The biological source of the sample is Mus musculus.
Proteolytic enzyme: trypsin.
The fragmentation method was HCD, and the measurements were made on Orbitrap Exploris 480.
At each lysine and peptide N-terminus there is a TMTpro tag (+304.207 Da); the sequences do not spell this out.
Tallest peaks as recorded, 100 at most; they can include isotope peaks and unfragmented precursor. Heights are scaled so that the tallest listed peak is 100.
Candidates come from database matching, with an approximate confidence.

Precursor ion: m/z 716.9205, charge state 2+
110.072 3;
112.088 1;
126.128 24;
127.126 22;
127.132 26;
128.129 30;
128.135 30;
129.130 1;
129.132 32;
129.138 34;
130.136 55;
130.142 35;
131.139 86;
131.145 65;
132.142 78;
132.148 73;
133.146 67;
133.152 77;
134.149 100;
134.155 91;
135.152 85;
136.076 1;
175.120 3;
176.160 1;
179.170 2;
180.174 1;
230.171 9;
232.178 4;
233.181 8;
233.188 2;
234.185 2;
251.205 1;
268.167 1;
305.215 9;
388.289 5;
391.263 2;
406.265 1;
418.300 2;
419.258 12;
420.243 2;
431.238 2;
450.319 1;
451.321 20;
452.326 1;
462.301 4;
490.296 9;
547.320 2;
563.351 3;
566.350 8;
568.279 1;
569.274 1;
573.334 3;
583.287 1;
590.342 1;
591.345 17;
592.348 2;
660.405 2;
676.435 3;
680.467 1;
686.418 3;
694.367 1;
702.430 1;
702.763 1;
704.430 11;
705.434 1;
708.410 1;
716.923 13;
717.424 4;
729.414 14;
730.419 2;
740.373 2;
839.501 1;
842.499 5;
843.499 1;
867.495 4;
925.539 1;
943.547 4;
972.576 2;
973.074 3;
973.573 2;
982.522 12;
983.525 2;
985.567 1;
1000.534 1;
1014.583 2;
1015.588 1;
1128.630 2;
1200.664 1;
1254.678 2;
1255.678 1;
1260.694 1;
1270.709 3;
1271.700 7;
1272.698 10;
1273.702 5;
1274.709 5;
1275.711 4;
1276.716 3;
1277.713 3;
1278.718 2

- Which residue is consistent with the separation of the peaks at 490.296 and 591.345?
  The gap is 101.049, which matches threonine (T), residue mass 101.048.

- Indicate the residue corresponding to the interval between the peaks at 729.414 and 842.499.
  A gap of 113.085 fits leucine or isoleucine (L/I), residue mass 113.084.

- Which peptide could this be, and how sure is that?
  NATIYDK, 99%

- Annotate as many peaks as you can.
  126.13  reporter ion
127.13  reporter ion
127.13  reporter ion
128.13  reporter ion
128.14  reporter ion
129.13  reporter ion
129.13  reporter ion
129.14  reporter ion
130.14  reporter ion
130.14  reporter ion
131.14  reporter ion
131.15  reporter ion
132.14  reporter ion
132.15  reporter ion
133.15  reporter ion
133.15  reporter ion
134.15  reporter ion
134.16  reporter ion
135.15  reporter ion
136.08  imm(Y)
305.22  tag ion
391.26  a1
419.26  b1
451.32  y1
452.33  y1 M+1
462.30  a2
490.30  b2
563.35  a3
566.35  y2
573.33  b3-18
591.35  b3
592.35  b3 M+1
676.44  a4
686.42  b4-18
704.43  b4
705.43  b4 M+1
708.41  precursor-17^2
716.92  precursor^2
717.42  precursor^2 M+1
729.41  y3
730.42  y3 M+1
839.50  a5
842.50  y4
843.50  y4 M+1
867.50  b5
925.54  y5-18
943.55  y5
982.52  b6
983.53  b6 M+1
1014.58  y6
1015.59  y6 M+1

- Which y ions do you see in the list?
  y1, y2, y3, y4, y5 and y6.

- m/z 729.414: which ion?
  Assignment for m/z 729.414: y3, i.e. the last 3 residues (YDK), charge 1+.